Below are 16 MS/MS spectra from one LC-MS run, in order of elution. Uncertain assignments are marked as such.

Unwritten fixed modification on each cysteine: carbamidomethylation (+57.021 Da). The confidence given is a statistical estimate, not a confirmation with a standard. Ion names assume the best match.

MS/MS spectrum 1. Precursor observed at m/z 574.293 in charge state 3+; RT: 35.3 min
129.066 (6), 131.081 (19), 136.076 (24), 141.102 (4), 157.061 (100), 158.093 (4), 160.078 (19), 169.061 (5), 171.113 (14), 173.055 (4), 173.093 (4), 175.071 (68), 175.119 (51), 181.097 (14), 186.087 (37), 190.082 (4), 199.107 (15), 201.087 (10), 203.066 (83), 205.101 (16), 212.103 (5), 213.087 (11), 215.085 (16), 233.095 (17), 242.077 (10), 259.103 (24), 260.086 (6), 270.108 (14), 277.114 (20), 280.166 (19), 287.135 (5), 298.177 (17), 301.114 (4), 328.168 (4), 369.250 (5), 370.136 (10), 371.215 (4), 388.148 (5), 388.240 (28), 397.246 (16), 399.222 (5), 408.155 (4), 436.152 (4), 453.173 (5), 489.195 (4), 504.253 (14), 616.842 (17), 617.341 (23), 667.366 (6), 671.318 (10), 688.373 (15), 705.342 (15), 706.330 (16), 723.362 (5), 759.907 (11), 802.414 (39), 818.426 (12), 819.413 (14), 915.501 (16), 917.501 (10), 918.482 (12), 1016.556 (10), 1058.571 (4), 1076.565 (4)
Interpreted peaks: 175.119 -> y1 | 388.240 -> y3 | 723.362 -> y6 | 616.842 -> y11 2+ | 667.366 -> y12 2+ | 759.907 -> y14 2+ | 203.066 -> b2 | 260.086 -> b3 | 388.148 -> b4 | 489.195 -> b5 | 158.093 -> y1-NH3 | 371.215 -> y3-NH3 | 705.342 -> y6-H2O | 706.330 -> y6-NH3 | 818.426 -> y7-H2O | 819.413 -> y7-NH3 | 917.501 -> y8-H2O | 918.482 -> y8-NH3 | 1016.556 -> y9-H2O | 242.077 -> b3-H2O | 370.136 -> b4-H2O | 175.071 -> a2 | 171.113 -> IG internal | 173.055 -> DG internal | 181.097 -> TP-H2O internal | 186.087 -> GQ internal | 199.107 -> TP internal | 280.166 -> PTV-H2O internal | 287.135 -> GQT internal | 298.177 -> PTV internal | 301.114 -> DGQ internal | 369.250 -> VVIG internal | 397.246 -> PTVV internal | 399.222 -> TPTV internal | 136.076 -> immonium Y | 617.341 -> y11 2+ isotope
Peptide call: SDGQTPTVVIGYDGRR (strong, 90%)
Matched intensity: 59%

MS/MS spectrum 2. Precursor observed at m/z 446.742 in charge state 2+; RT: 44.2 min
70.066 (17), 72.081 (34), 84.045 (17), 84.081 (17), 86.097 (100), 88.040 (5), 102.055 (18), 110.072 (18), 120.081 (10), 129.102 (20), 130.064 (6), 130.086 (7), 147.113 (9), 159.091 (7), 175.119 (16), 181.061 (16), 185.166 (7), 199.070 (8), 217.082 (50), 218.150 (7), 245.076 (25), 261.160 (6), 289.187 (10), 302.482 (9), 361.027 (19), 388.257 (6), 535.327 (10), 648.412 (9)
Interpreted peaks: 147.113 -> y1 | 218.150 -> y2 | 289.187 -> y3 | 388.257 -> y4 | 535.327 -> y5 | 648.412 -> y6 | 245.076 -> b2 | 129.102 -> y1-H2O | 130.086 -> y1-NH3 | 88.040 -> a1 | 217.082 -> a2 | 261.160 -> LF internal | 72.081 -> immonium V | 84.045 -> immonium E-H2O | 84.081 -> immonium K-NH3 | 86.097 -> immonium L/I | 102.055 -> immonium E | 120.081 -> immonium F
Peptide call: DELFVAAK (very strong, 99%)
Matched intensity: 75%
Protein: Pyridoxal 5'-phosphate synthase subunit PdxS (pdxS, A0AAD3X558)
Residues: 183-190

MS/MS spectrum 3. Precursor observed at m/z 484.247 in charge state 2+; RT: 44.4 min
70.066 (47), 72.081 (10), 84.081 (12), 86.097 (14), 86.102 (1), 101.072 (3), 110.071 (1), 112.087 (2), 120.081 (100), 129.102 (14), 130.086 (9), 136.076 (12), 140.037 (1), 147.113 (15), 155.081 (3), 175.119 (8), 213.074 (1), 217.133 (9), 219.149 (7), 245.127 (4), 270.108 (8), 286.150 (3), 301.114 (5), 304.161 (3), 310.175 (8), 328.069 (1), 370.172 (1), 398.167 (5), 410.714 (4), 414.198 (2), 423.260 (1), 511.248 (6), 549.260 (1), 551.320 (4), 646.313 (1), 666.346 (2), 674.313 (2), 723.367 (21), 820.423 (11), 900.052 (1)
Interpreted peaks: 147.113 -> y1 | 310.175 -> y2 | 423.260 -> y3 | 551.320 -> y4 | 666.346 -> y5 | 723.367 -> y6 | 820.423 -> y7 | 410.714 -> y7 2+ | 245.127 -> b2 | 129.102 -> y1-H2O | 130.086 -> y1-NH3 | 217.133 -> a2 | 155.081 -> PG internal | 270.108 -> PGD internal | 301.114 -> GDQ internal | 398.167 -> PGDQ internal | 414.198 -> GDQL internal | 511.248 -> PGDQL internal | 674.313 -> PGDQLY internal | 70.066 -> immonium P | 84.081 -> immonium K-NH3 | 86.097 -> immonium L/I | 101.072 -> immonium Q | 120.081 -> immonium F | 136.076 -> immonium Y
Peptide call: FPGDQLYK (very strong, 99%)
Matched intensity: 88%

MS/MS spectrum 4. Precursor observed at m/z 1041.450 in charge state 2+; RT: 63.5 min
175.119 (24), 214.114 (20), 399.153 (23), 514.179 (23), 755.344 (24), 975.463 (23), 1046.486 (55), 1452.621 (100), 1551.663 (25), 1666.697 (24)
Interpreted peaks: 175.119 -> y1 | 755.344 -> y7 | 1046.486 -> y10 | 1452.621 -> y14 | 1551.663 -> y15 | 1666.697 -> y16 | 399.153 -> b4-NH3 | 514.179 -> b5-NH3
Peptide call: QTDADVGSFDAGYGSAYMAR (strong, 90%)
Matched intensity: 88%

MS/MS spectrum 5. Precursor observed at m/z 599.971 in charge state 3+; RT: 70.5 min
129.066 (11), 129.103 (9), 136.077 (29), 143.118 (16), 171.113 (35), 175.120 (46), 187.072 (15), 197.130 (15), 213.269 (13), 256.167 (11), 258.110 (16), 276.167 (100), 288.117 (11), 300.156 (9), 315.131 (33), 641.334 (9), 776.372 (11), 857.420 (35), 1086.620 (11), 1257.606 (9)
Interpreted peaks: 175.120 -> y1 | 276.167 -> y2 | 641.334 -> y5 | 857.420 -> y7 | 1257.606 -> y11 | 171.113 -> b2 | 300.156 -> b3 | 143.118 -> a2 | 187.072 -> GE internal | 258.110 -> EQ internal | 315.131 -> GEQ internal
Peptide call: LGEQIADTISEHLDTR (strong, 90%)
Matched intensity: 73%

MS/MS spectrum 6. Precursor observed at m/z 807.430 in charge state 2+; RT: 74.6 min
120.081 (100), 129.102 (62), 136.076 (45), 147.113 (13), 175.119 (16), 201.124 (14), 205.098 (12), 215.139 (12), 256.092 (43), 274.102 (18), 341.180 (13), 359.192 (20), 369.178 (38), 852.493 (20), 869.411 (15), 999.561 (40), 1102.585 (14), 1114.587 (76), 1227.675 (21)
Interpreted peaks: 147.113 -> y1 | 852.493 -> y8 | 999.561 -> y9 | 1114.587 -> y10 | 1227.675 -> y11 | 274.102 -> b3 | 129.102 -> y1-H2O | 256.092 -> b3-H2O | 369.178 -> b4-H2O | 201.124 -> SL internal | 205.098 -> FG internal | 120.081 -> immonium F
Peptide call: EGSLIDFGVEHAIVK (strong, 90%)
Matched intensity: 77%

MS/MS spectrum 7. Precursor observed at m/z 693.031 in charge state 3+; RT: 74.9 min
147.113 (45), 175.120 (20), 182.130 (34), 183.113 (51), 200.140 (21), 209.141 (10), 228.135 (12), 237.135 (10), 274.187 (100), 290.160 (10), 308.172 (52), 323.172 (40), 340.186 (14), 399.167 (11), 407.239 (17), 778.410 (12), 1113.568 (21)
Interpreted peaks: 175.120 -> y1 | 274.187 -> y2 | 778.410 -> y6 | 1113.568 -> y9 | 308.172 -> b3 | 407.239 -> b4 | 290.160 -> b3-H2O | 209.141 -> HV-CO internal | 237.135 -> HV internal | 340.186 -> PIE internal
Peptide call: GLHVFAPIEPTHEFLDVR (strong, 90%)
Matched intensity: 55%

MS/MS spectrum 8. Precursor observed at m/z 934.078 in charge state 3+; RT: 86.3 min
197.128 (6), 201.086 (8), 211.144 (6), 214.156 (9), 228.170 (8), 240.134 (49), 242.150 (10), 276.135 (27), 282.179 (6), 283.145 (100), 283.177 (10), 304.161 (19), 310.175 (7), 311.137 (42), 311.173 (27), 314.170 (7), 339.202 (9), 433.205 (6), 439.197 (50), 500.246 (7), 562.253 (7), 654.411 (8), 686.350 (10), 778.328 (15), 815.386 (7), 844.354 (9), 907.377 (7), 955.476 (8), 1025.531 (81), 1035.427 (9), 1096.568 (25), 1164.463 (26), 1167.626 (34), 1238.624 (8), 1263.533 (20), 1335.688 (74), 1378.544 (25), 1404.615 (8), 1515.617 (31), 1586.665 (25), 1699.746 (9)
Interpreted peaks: 304.161 -> y2 | 433.205 -> y3 | 562.253 -> y4 | 778.328 -> y6 | 907.377 -> y7 | 1035.427 -> y8 | 1164.463 -> y9 | 1263.533 -> y10 | 1378.544 -> y11 | 1515.617 -> y12 | 1586.665 -> y13 | 1699.746 -> y14 | 311.137 -> b2 | 439.197 -> b3 | 283.145 -> a2 | 201.086 -> EA internal | 214.156 -> QL-CO internal | 242.150 -> QL internal | 276.135 -> FQ internal
Peptide call: YFQLYDEAALAHDVEQESEEEER (very strong, 99%)
Matched intensity: 52%

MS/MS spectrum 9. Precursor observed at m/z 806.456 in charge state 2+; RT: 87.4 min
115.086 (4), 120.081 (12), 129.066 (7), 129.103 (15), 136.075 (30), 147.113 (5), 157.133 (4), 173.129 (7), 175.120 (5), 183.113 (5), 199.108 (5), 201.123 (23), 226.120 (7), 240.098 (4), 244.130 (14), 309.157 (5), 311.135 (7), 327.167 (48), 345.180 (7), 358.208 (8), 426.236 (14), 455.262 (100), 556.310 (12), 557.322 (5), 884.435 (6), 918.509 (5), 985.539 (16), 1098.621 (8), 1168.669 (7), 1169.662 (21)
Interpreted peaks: 147.113 -> y1 | 358.208 -> y3 | 455.262 -> y4 | 556.310 -> y5 | 1168.669 -> y11 | 244.130 -> b3 | 345.180 -> b4 | 129.103 -> y1-H2O | 226.120 -> b3-H2O | 327.167 -> b4-H2O | 426.236 -> b5-H2O | 173.129 -> VT-CO internal | 183.113 -> VT-H2O internal | 199.108 -> TP internal | 201.123 -> VT internal | 309.157 -> PPN internal
Peptide call: SGVTVALSDILTPPNK (strong, 90%)
Matched intensity: 68%

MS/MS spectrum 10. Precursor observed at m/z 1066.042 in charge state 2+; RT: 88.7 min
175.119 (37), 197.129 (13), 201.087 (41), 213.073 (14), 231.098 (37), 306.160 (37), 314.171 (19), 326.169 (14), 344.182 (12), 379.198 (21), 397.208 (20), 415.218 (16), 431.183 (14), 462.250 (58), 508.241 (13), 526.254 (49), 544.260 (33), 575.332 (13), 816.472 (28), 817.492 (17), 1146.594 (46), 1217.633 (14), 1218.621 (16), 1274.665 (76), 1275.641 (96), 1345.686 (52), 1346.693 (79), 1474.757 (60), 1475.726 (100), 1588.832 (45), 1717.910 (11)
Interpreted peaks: 175.119 -> y1 | 306.160 -> y2 | 462.250 -> y4 | 575.332 -> y5 | 816.472 -> y7 | 1146.594 -> y10 | 1217.633 -> y11 | 1274.665 -> y12 | 1345.686 -> y13 | 201.087 -> b2 | 314.171 -> b3 | 415.218 -> b4 | 544.260 -> b5 | 397.208 -> b4-H2O | 526.254 -> b5-H2O | 231.098 -> TE internal | 326.169 -> LTE-H2O internal | 344.182 -> LTE internal | 1346.693 -> y13 isotope
Peptide call: EALTEIEAGATNDQLLGVMR (very strong, 99%)
Matched intensity: 62%

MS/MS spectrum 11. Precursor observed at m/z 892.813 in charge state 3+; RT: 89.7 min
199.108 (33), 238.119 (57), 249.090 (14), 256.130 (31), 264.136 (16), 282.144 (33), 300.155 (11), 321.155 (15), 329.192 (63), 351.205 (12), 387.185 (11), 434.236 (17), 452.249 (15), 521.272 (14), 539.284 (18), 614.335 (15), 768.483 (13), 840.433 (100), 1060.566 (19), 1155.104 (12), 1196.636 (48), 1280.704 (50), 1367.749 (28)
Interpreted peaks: 329.192 -> y3 | 614.335 -> y5 | 840.433 -> y7 | 1196.636 -> y10 | 1060.566 -> y19 2+ | 351.205 -> b4-H2O | 452.249 -> b5-H2O | 539.284 -> b6-H2O | 199.108 -> PT internal | 238.119 -> GPT-H2O internal | 256.130 -> GPT internal | 282.144 -> PTT-H2O internal | 300.155 -> PTT internal | 387.185 -> PTTS internal
Peptide call: LGPTTSPETALALIDKLDPEREPGR (weak, 60%)

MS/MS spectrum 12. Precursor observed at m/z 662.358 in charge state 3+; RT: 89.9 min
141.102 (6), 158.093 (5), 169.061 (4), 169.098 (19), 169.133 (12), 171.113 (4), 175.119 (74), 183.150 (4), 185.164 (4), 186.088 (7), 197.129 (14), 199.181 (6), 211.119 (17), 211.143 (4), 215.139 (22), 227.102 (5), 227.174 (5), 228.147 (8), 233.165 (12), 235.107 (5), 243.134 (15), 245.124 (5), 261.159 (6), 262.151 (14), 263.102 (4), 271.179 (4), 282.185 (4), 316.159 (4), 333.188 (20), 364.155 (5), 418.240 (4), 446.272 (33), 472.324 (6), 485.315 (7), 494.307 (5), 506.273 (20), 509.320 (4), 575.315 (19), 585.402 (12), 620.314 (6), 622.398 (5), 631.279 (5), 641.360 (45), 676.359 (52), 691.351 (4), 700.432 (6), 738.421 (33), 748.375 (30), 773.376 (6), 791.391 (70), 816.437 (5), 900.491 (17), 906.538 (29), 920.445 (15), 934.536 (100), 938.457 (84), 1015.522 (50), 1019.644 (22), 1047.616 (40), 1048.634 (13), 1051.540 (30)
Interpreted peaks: 175.119 -> y1 | 262.151 -> y2 | 333.188 -> y3 | 446.272 -> y4 | 575.315 -> y5 | 676.359 -> y6 | 791.391 -> y7 | 938.457 -> y8 | 1051.540 -> y9 | 243.134 -> b2 | 641.360 -> b5 | 738.421 -> b6 | 418.240 -> b7 2+ | 934.536 -> b8 | 1047.616 -> b9 | 158.093 -> y1-NH3 | 245.124 -> y2-NH3 | 316.159 -> y3-NH3 | 773.376 -> y7-H2O | 920.445 -> y8-H2O | 494.307 -> b4-H2O | 215.139 -> a2 | 906.538 -> a8 | 169.133 -> PV-CO internal | 197.129 -> PV internal | 227.102 -> EP internal | 233.165 -> IF-CO internal | 235.107 -> FD-CO internal | 261.159 -> IF internal | 263.102 -> FD internal
Peptide call: ELRLEPPVIFDTELASR (strong, 90%)
Matched intensity: 71%

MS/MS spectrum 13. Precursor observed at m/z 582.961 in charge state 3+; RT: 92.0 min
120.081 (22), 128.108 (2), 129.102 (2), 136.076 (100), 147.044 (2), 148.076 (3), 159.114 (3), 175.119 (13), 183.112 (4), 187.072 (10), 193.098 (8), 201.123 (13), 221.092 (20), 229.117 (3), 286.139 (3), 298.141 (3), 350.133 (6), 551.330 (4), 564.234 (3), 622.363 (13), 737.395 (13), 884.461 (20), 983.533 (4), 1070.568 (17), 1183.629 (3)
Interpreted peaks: 175.119 -> y1 | 551.330 -> y4 | 622.363 -> y5 | 737.395 -> y6 | 884.461 -> y7 | 983.533 -> y8 | 1070.568 -> y9 | 1183.629 -> y10 | 221.092 -> b2 | 350.133 -> b3 | 564.234 -> b5 | 193.098 -> a2 | 183.112 -> LS-H2O internal | 187.072 -> GE internal | 201.123 -> LS internal | 229.117 -> EV internal | 286.139 -> GEV internal | 120.081 -> immonium F | 136.076 -> immonium Y
Peptide call: YGEVDLSVFDAFTKR (very strong, 99%)
Matched intensity: 94%

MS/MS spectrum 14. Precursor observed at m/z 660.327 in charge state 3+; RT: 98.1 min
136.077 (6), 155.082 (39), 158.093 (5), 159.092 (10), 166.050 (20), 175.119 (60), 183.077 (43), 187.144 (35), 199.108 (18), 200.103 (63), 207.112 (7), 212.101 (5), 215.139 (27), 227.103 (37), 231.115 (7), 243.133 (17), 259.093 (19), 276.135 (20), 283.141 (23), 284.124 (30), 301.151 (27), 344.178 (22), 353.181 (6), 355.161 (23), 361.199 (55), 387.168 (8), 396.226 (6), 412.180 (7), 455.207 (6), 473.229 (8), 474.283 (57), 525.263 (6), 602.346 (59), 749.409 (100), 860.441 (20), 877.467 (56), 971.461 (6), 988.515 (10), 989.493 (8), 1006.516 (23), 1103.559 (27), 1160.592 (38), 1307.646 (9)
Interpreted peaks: 175.119 -> y1 | 361.199 -> y2 | 474.283 -> y3 | 602.346 -> y4 | 749.409 -> y5 | 877.467 -> y6 | 1006.516 -> y7 | 1103.559 -> y8 | 1160.592 -> y9 | 1307.646 -> y10 | 200.103 -> b2 | 301.151 -> b3 | 158.093 -> y1-NH3 | 860.441 -> y6-NH3 | 989.493 -> y7-NH3 | 183.077 -> b2-NH3 | 283.141 -> b3-H2O | 284.124 -> b3-NH3 | 396.226 -> b4-H2O | 525.263 -> b5-H2O | 155.082 -> GP internal | 187.144 -> TL-CO internal | 199.108 -> PE-CO internal | 215.139 -> TL internal | 227.103 -> PE internal | 243.133 -> LE internal | 259.093 -> EE internal | 276.135 -> QF internal | 355.161 -> PEQ internal | 412.180 -> GPEQ internal | 159.092 -> immonium W
Peptide call: AQTLEEFGPEQFQLWR (very strong, 99%)
Matched intensity: 90%

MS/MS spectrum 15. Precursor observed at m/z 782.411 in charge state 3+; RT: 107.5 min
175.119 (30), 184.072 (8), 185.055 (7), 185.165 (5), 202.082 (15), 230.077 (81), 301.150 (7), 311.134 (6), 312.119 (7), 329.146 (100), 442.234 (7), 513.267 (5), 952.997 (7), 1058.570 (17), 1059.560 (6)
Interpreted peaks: 175.119 -> y1 | 1058.570 -> y10 | 230.077 -> b2 | 329.146 -> b3 | 442.234 -> b4 | 513.267 -> b5 | 311.134 -> b3-H2O | 312.119 -> b3-NH3 | 202.082 -> a2 | 301.150 -> a3
Peptide call: NDVIAMTAAMLRPTGLAPFAER (strong, 90%)
Matched intensity: 89%

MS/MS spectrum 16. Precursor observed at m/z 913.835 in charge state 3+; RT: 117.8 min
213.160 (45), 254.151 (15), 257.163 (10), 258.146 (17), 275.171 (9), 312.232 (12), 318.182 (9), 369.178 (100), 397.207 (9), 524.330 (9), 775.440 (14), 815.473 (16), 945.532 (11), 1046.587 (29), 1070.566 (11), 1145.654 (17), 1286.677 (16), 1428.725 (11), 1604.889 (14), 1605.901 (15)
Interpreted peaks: 524.330 -> y4 | 775.440 -> y6 | 945.532 -> y8 | 1046.587 -> y9 | 1145.654 -> y10 | 1604.889 -> y15 | 254.151 -> b3-H2O | 369.178 -> PGVD internal | 397.207 -> PLDA internal | 1605.901 -> y15 isotope
Peptide call: SALPGVDPLDAVGFAALVTAVHNHVLR (weak, 60%)

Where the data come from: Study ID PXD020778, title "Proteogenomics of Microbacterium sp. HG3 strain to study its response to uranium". Organism(s): Microbacterium sp. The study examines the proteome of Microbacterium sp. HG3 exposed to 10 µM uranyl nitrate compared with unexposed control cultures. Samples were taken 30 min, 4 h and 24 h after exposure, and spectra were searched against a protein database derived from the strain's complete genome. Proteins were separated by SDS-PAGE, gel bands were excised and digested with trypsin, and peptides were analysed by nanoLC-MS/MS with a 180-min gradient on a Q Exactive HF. The sample: strain: HG3. Protease for the digest: trypsin. Instrument used: Q Exactive HF.